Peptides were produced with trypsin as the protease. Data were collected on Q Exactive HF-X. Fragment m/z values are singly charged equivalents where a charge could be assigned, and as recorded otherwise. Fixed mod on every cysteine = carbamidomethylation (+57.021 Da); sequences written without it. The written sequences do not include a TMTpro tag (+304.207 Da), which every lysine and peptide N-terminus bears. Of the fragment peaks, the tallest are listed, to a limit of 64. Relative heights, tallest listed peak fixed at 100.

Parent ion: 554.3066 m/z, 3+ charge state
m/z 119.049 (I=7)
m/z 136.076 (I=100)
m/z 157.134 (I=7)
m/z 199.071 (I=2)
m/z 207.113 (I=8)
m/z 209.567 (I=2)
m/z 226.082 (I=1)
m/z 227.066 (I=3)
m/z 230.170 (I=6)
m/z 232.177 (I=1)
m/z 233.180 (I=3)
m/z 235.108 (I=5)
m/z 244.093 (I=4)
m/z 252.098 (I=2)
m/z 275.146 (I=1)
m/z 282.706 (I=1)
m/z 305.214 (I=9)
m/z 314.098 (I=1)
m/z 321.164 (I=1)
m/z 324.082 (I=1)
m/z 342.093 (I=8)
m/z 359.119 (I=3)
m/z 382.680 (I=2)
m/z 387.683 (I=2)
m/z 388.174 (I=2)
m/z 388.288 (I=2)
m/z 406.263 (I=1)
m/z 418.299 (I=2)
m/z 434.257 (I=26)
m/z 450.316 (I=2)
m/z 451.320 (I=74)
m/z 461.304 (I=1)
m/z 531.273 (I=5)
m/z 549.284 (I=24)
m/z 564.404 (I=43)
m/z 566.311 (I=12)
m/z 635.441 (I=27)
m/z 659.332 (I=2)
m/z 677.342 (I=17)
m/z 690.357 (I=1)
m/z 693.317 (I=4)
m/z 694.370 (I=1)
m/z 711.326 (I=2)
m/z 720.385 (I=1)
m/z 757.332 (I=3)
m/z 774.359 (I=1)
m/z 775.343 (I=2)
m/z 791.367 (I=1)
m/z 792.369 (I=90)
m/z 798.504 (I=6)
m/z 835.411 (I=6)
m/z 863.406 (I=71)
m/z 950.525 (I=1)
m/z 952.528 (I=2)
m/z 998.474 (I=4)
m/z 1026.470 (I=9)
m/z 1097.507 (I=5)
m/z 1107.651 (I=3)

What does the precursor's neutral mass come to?
First m/z − 1.00728, then × 3: 1659.898 Da.

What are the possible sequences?
EDQDAYAIK
Conf.: confident
Competing matches: none

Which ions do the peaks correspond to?
136.08 = Y immonium, 207.11 = int(AY-CO), 235.11 = int(AY), 244.09 = int(DQ), 282.71 = y2^2+, 305.21 = cleaved tag, 359.12 = int(DQD), 406.26 = a1, 434.26 = b1, 451.32 = y1, 531.27 = b2-H2O, 549.28 = b2, 564.40 = y2, 635.44 = y3, 659.33 = b3-H2O, 677.34 = b3, 774.36 = b4-H2O, 775.34 = b4-NH3, 792.37 = b4, 798.50 = y4, 835.41 = a5, 863.41 = b5, 998.47 = a6, 1026.47 = b6, 1097.51 = b7

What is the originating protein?
acetyl-CoA C-acetyltransferase (ACAT1, A0A9F2R6Q9), residues 197 to 205.

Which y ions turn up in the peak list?
y1, y2, y3 and y4.